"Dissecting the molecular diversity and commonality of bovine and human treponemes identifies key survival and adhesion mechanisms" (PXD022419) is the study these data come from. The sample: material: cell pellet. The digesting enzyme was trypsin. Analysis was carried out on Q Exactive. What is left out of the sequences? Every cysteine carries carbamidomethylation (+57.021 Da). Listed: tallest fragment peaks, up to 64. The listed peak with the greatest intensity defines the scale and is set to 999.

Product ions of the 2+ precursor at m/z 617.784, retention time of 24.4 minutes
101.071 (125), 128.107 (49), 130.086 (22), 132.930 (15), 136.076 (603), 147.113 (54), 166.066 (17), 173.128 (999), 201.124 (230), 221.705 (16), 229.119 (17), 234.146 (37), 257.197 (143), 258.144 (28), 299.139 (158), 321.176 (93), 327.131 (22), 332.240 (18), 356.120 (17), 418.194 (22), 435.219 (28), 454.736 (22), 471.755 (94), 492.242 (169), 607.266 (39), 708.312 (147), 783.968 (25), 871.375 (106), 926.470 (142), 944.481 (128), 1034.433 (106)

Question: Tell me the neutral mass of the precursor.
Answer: The neutral mass is 1233.553 Da, from (m/z − 1.00728) × 2.

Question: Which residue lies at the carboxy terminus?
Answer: K = lysine.

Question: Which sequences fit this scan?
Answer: TVYYTDGNSSK (confidence 0.99)

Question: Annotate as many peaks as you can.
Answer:
mz,ion
130.086,y1-NH3
136.076,immonium Y
147.113,y1
173.128,a2
201.124,b2
234.146,y2
299.139,internal-YY-CO
321.176,y3
327.131,internal-YY
418.194,y4-NH3
435.219,y4
492.242,y5
607.266,y6
708.312,y7
871.375,y8
1034.433,y9

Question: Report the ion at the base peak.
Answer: What appears at m/z 173.128 is a2, namely the first 2 residues (TV), charge 1+, minus CO.

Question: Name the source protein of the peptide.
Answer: Efflux ABC transporter, permease protein (FUT82_12180, A0A0B7GW77, Treponema phagedenis), residues 93 to 103.